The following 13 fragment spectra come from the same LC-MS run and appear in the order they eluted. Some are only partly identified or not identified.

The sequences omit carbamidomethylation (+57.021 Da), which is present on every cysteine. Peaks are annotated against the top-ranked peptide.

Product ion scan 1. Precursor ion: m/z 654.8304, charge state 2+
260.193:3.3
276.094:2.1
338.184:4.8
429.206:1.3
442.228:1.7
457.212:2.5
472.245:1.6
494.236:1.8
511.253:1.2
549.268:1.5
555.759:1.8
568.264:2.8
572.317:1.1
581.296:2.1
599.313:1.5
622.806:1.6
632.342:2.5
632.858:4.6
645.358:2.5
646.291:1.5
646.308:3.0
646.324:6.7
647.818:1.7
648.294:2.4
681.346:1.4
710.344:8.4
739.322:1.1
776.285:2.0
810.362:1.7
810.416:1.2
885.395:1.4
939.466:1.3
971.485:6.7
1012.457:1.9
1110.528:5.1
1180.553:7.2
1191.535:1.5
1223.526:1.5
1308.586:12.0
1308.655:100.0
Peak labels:
  338.184 y(2)
  549.268 y(4)-NH3
  581.296 b(6)-H2O
  599.313 b(6)
  646.324 p-NH3(2+)
  710.344 y(6)
  971.485 b(10)
  1180.553 y(11)
  1308.655 p
ID: KANGEVGSLDYR - 0.90

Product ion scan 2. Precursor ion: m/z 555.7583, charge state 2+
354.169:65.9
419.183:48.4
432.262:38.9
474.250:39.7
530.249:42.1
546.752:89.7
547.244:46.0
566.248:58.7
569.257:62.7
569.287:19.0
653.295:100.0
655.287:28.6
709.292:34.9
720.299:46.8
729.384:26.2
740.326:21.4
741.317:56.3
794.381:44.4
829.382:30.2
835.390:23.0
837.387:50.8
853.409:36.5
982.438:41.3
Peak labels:
  354.169 b(3)-NH3
  419.183 y(3)
  546.752 p-H2O(2+)
  547.244 p-NH3(2+)
  566.248 y(4)
  653.295 y(5)
  740.326 y(6)
  835.390 y(7)-H2O
  853.409 y(7)
  982.438 y(8)
ID: QELSSFEDR - 0.99

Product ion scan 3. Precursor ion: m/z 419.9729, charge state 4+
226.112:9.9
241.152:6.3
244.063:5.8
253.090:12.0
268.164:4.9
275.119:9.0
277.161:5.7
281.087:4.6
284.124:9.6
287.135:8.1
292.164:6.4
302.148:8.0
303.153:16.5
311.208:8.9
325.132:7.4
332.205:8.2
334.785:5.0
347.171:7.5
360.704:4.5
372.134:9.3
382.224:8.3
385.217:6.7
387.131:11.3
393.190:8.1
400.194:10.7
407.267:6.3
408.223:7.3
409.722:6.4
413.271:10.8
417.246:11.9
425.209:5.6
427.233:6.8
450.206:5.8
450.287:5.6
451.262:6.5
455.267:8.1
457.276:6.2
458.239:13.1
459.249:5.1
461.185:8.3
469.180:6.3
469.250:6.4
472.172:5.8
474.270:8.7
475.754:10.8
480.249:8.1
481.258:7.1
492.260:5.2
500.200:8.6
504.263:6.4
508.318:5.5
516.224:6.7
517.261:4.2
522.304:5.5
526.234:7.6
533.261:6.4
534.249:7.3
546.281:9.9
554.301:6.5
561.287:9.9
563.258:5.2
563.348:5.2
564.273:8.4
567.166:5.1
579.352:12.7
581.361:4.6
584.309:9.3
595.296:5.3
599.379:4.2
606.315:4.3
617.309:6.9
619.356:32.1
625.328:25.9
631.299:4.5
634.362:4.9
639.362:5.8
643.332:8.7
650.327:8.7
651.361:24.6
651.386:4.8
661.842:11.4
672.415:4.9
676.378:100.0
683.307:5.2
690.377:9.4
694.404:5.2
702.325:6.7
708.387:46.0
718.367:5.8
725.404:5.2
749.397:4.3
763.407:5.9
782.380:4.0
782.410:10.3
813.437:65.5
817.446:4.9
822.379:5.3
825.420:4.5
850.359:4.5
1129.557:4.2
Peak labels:
  451.262 y(3)
  475.754 y(8)(2+)
  492.260 b(10)-H2O(2+)
  522.304 y(4)
  533.261 y(9)(2+)
  619.356 y(5)
  625.328 y(11)(2+)
  676.378 y(6)
  708.387 y(13)-H2O(2+)
  813.437 y(7)
ID: AATIALADHHGPAYLR - 0.45; or AATLALADHHGPAYLR - 0.45

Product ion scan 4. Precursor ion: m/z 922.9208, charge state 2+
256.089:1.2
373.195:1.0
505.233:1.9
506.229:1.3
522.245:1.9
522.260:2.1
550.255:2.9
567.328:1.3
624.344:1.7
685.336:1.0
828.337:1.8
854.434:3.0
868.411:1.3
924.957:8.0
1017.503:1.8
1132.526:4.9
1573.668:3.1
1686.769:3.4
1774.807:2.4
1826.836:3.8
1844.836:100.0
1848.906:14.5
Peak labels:
  550.255 b(5)
  567.328 y(4)
  624.344 y(5)
  828.337 b(7)
  854.434 y(7)
  1017.503 y(8)
  1132.526 y(9)
  1573.668 y(12)
  1686.769 y(13)
  1844.836 p
ID: ASLDYYDYETGTYKR - 0.90

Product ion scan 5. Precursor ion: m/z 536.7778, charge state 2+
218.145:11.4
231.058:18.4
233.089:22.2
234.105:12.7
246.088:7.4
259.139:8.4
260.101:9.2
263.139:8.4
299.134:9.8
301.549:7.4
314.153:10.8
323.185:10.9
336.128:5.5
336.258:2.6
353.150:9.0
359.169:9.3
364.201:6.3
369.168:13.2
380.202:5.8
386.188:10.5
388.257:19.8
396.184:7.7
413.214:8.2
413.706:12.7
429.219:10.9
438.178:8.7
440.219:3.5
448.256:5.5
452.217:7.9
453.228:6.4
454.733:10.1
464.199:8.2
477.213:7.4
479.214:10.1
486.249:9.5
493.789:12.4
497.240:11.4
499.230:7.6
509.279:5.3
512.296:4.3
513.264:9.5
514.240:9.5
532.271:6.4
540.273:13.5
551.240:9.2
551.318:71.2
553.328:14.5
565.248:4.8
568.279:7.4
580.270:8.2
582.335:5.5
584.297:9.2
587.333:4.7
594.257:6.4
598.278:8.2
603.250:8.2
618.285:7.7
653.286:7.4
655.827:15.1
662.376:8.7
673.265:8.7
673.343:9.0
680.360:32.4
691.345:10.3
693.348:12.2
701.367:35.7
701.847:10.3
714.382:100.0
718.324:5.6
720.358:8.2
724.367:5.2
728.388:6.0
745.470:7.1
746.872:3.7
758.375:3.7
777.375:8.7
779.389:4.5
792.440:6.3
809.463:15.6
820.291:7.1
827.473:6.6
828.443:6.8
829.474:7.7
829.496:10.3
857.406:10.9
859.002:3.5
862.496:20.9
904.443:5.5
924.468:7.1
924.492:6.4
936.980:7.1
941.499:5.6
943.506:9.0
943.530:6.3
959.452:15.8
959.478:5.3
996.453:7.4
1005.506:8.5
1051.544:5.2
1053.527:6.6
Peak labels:
  246.088 b(2)
  359.169 b(3)
  388.257 y(4)
  440.219 internal IYY
  497.240 internal YYVA
  551.318 y(5)
  714.382 y(6)
  827.473 y(7)
  924.492 y(8)-NH3
  941.499 y(8)
ID: MNIYYVAAK - 0.99

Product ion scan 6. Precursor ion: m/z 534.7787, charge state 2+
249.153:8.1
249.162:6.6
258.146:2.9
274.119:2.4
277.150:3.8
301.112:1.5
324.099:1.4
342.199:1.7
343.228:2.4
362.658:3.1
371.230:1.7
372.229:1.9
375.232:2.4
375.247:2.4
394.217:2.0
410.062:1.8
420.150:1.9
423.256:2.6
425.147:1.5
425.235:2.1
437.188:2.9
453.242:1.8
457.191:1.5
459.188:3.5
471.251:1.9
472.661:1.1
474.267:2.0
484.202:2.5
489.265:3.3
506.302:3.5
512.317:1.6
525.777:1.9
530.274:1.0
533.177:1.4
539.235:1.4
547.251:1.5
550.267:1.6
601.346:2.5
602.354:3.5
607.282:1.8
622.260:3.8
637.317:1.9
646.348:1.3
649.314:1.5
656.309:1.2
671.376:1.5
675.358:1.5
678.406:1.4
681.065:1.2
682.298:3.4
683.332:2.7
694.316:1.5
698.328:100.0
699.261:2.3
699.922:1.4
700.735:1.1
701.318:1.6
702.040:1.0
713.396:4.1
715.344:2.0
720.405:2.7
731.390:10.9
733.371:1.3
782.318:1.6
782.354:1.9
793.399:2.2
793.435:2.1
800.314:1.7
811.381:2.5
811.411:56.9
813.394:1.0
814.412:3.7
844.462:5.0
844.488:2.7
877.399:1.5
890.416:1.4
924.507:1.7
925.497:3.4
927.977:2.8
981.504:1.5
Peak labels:
  258.146 b(3)
  274.119 internal CL
  324.099 internal YC
  371.230 b(4)
  375.232 y(3)
  437.188 internal IYC
  525.777 p-H2O(2+)
  550.267 internal IIYC
  694.316 b(6)
  698.328 y(5)
  793.399 y(6)-H2O
  811.411 y(6)
  924.507 y(7)
  981.504 y(8)
ID: SGIIYCLSR - 0.99

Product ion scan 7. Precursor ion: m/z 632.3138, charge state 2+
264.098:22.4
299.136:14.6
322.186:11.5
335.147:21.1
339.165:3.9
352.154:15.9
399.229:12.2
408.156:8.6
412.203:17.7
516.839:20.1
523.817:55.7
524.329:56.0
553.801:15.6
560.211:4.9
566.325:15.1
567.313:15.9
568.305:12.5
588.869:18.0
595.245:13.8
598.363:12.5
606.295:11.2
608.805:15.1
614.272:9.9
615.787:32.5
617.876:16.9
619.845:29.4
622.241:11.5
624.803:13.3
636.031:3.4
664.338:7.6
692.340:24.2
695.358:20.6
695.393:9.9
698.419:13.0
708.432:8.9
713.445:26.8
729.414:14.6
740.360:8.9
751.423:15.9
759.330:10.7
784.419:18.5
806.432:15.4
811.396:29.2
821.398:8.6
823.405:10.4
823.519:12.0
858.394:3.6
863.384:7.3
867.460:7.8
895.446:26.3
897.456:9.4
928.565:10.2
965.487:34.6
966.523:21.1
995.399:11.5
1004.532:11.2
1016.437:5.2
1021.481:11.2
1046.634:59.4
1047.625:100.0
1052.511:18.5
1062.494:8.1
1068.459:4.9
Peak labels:
  299.136 b(3)
  322.186 y(2)
  412.203 y(6)(2+)
  695.358 y(5)
  811.396 b(8)
  823.405 y(6)
  965.487 y(8)
  1052.511 y(9)
ID: NPSAAQEIMFR - 0.90

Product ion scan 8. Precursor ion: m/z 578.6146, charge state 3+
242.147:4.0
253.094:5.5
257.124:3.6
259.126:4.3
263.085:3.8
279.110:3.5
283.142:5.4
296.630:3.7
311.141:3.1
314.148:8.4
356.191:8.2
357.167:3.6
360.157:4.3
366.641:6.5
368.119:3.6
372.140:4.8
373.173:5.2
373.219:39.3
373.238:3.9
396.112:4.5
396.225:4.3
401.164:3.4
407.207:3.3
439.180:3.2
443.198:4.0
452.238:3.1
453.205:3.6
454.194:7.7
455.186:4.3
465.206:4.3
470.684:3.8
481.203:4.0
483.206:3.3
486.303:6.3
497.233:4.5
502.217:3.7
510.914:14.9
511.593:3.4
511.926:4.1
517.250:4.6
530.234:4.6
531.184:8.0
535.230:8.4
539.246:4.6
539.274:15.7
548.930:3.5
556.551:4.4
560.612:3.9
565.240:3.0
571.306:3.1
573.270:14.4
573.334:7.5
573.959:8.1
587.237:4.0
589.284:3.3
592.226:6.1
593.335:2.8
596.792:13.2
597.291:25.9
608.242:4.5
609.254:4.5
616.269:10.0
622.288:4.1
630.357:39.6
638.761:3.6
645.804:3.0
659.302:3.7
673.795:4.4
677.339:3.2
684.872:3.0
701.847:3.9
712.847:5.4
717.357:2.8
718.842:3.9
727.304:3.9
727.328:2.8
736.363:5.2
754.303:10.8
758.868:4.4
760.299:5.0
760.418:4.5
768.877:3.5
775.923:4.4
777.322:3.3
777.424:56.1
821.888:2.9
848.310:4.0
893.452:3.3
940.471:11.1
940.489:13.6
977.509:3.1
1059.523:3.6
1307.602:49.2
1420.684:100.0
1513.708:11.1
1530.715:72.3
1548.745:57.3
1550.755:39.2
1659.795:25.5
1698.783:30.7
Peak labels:
  253.094 internal DH
  257.124 internal QQ
  283.142 internal YF-CO
  311.141 internal YF
  314.148 b(3)
  356.191 y(3)-NH3
  368.119 internal DDH
  373.219 y(3)
  481.203 internal LDDH
  486.303 y(4)
  531.184 internal DDHY
  539.274 y(9)(2+)
  573.334 y(5)
  596.792 y(10)(2+)
  630.357 y(6)
  701.847 y(12)-H2O(2+)
  777.322 b(7)-NH3
  777.424 y(7)
  940.489 y(8)
  1307.602 y(11)
  1420.684 y(12)
  1548.745 y(13)
ID: GQQLDDHYFGSIPTR - 0.99

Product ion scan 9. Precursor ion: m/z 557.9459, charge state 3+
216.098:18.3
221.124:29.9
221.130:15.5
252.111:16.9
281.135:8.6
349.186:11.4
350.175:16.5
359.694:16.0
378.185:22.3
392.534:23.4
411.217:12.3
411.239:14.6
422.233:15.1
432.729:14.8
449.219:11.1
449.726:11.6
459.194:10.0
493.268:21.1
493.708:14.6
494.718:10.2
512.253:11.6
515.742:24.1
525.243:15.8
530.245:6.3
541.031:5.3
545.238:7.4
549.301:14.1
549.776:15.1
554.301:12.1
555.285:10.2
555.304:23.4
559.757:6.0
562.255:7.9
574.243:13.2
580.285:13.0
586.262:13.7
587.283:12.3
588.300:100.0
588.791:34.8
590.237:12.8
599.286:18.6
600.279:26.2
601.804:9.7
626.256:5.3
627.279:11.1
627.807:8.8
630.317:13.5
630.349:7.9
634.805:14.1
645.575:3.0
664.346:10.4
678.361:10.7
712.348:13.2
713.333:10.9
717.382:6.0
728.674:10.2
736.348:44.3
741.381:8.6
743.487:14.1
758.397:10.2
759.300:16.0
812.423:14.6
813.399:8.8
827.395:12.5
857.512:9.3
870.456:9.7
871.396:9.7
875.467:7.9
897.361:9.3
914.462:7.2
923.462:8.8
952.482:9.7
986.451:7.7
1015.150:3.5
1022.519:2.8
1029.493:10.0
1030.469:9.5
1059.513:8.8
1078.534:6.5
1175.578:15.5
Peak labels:
  221.130 a(2)
  349.186 y(3)
  378.185 b(3)-H2O
  459.194 internal HSYA
  512.253 y(4)
  588.300 y(11)(2+)
  599.286 y(5)
  630.317 y(12)-NH3(2+)
  712.348 y(13)(2+)
  736.348 y(6)
  1078.534 y(10)
  1175.578 y(11)
ID: FTFTPGVSVHSYAMK - 0.99

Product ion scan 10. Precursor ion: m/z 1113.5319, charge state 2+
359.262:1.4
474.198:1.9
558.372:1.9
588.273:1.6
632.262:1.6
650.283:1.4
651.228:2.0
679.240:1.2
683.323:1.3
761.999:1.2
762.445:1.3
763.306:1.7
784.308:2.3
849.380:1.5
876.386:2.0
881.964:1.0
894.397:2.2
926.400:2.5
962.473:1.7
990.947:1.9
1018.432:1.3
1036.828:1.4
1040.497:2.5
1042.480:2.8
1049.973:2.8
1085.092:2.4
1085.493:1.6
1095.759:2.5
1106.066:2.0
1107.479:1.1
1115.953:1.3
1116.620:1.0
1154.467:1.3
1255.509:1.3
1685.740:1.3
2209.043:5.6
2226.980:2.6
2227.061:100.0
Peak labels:
  359.262 y(3)
  558.372 y(5)
  632.262 b(7)-H2O
  650.283 b(7)
  763.306 b(8)-H2O
  876.386 b(9)-H2O
  894.397 b(9)
  962.473 y(17)(2+)
  1154.467 b(11)
  1255.509 b(12)
ID: GTSGPSYMLMETNQGNQALVK - 0.90

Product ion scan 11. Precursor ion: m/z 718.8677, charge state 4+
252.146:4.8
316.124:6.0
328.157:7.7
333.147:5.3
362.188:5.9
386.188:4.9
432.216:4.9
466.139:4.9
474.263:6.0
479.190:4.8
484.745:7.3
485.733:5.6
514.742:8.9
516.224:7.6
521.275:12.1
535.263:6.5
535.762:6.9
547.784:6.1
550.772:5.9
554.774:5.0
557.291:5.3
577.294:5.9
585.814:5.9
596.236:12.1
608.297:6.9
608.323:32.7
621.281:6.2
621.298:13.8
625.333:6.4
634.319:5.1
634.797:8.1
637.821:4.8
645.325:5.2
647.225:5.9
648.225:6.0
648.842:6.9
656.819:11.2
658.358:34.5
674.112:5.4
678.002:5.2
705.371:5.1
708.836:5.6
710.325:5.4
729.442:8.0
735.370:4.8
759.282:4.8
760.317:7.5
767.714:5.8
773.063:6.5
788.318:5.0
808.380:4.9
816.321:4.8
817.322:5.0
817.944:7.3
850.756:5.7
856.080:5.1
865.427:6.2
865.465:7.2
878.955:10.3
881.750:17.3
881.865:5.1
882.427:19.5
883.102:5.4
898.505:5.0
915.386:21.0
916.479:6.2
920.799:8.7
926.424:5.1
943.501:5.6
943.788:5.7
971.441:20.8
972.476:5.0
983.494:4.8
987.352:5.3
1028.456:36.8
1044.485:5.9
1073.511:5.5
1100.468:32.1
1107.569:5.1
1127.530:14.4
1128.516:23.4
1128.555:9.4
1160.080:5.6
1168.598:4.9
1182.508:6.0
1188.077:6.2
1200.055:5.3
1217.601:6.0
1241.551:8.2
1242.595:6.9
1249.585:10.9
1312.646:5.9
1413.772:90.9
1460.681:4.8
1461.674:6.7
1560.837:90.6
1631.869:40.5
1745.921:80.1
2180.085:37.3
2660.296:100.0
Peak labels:
  514.742 b(9)(2+)
  608.323 y(11)(2+)
  621.298 b(11)(2+)
  648.842 y(12)-H2O(2+)
  656.819 b(12)(2+)
  773.063 y(21)(3+)
  808.380 b(7)
  971.441 b(8)
  1028.456 b(9)
  1127.530 b(10)
  1413.772 y(13)
  1560.837 y(14)
  1631.869 y(15)
  1745.921 y(16)
  2180.085 y(20)
  2660.296 y(24)
ID: LVIDDHDYGVNAFVVPLRDTDGNTVK - 0.90

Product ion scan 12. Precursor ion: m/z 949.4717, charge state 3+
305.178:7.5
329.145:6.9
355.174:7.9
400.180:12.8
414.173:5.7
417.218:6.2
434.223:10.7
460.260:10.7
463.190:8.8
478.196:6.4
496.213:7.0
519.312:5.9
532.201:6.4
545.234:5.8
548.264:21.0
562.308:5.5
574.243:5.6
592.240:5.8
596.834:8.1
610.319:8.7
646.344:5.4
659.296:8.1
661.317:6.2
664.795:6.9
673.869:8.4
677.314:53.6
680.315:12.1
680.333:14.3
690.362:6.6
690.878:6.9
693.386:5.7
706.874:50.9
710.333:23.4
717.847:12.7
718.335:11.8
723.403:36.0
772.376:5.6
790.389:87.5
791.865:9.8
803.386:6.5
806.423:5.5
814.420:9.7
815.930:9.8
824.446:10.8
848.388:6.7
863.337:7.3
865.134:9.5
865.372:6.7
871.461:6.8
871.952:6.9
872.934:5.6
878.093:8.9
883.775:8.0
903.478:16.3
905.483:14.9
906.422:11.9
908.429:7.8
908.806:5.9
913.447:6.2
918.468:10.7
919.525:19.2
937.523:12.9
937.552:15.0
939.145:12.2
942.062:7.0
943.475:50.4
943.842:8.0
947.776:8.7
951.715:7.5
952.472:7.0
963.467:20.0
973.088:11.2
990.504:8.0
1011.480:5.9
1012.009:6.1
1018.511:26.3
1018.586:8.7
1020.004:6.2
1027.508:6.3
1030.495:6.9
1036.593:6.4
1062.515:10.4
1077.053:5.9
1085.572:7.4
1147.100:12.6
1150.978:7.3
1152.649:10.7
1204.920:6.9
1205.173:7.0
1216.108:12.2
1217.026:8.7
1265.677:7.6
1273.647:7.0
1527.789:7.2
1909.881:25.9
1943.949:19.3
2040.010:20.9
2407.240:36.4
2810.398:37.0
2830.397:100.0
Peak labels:
  305.178 y(3)
  329.145 internal VDN
  400.180 b(4)
  434.223 y(4)
  548.264 y(5)
  610.319 b(6)
  659.296 y(6)-H2O
  677.314 y(6)
  717.847 y(13)(2+)
  723.403 b(7)
  772.376 y(7)-H2O
  790.389 y(7)
  824.446 b(8)
  848.388 y(15)(2+)
  903.478 y(8)
  919.525 b(9)-H2O
  937.523 b(9)
  943.475 p-H2O(3+)
  990.504 y(9)
  1018.586 b(10)-H2O
  1036.593 b(10)
  1062.515 y(19)(2+)
  1265.677 b(12)
  1909.881 y(17)
  1943.949 b(18)
  2040.010 b(19)-NH3
ID: TPNSPIITIVDNFNTDNSIIENEGTK - 0.99

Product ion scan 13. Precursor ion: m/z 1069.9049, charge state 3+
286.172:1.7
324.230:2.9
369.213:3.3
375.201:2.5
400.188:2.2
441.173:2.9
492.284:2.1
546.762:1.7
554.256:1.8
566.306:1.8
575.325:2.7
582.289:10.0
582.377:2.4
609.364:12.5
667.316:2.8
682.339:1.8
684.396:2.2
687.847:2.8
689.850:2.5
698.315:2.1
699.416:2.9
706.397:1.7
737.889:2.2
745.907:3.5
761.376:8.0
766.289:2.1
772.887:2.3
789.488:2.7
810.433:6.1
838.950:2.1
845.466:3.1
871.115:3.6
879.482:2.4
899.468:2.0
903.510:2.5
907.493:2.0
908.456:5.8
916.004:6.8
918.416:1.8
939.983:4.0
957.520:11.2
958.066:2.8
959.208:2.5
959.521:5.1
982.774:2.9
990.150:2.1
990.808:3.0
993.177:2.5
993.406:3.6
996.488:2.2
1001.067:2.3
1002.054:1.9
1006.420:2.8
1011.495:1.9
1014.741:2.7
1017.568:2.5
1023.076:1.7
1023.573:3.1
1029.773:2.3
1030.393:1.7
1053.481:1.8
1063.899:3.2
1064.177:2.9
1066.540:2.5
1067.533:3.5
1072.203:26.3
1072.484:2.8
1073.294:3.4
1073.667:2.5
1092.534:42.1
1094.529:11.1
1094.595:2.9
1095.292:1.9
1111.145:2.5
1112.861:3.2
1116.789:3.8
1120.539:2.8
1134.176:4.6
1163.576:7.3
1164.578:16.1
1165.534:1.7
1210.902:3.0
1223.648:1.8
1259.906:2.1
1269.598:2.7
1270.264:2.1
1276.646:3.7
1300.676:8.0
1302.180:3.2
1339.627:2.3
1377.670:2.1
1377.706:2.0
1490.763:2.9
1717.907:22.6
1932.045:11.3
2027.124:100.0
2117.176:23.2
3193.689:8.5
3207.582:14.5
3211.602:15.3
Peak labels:
  324.230 b(3)
  369.213 internal IAPS
  492.284 b(5)-H2O
  546.762 y(10)(2+)
  582.289 y(11)(2+)
  609.364 b(6)
  745.907 y(14)(2+)
  761.376 y(7)
  908.456 y(8)
  1017.568 b(10)-H2O
  1063.899 p-H2O(3+)
  1092.534 y(10)
  1163.576 y(11)
  1276.646 y(12)
  1377.706 y(13)
  1490.763 b(14)
  1717.907 b(16)
  1932.045 b(18)
  2027.124 b(19)-H2O
ID: LPIDAVPDITNNQVQVITIAPSFGATDIER - 0.90

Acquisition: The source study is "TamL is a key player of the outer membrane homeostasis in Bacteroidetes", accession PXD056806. Sample: Flavobacterium johnsoniae. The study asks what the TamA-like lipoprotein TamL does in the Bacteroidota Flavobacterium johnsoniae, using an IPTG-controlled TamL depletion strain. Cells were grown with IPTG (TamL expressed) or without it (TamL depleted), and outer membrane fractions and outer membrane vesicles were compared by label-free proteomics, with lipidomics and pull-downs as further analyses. For digestion, trypsin was used. The experiment used timsTOF Pro as its mass spectrometer.